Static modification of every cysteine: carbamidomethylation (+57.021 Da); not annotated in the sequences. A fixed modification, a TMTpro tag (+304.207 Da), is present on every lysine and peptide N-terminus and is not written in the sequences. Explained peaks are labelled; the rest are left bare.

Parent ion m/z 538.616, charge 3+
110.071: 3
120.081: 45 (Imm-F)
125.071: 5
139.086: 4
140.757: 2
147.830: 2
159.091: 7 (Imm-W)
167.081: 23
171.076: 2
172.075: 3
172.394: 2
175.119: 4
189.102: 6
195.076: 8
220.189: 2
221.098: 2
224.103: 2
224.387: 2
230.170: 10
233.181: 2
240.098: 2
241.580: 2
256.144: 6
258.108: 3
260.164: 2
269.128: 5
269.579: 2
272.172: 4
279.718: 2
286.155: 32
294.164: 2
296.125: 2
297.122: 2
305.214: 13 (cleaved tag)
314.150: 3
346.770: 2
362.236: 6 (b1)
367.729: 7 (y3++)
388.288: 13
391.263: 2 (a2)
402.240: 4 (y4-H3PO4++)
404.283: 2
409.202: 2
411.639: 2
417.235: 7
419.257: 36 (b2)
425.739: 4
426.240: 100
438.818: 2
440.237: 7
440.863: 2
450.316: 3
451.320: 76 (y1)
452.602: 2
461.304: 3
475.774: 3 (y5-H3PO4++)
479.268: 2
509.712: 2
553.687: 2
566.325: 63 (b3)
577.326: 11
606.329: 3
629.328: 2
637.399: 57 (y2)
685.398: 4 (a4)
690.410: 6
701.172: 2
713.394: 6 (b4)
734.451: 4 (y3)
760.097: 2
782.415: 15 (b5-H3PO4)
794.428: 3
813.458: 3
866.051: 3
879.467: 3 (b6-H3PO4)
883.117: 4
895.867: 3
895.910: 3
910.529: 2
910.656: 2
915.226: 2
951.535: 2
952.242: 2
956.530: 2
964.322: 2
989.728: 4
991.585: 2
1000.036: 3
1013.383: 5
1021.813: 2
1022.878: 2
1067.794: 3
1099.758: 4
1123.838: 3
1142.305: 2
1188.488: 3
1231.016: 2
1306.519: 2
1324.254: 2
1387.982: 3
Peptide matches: {"GGFFS(+79.97)PWK": "firm"}
Elemental formula: C63[13C]14H111N12[15N]4O19P
Bonds covered: 7 of 7
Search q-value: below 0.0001
Species: Homo sapiens
Precursor neutral mass: 1612.826 Da
Order taken from the database: none

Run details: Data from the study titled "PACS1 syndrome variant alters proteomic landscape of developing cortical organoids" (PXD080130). Source organism: Homo sapiens. Recorded for this sample: material: cortical organoids. Digestion: trypsin. Acquired on Orbitrap Fusion Lumos with HCD.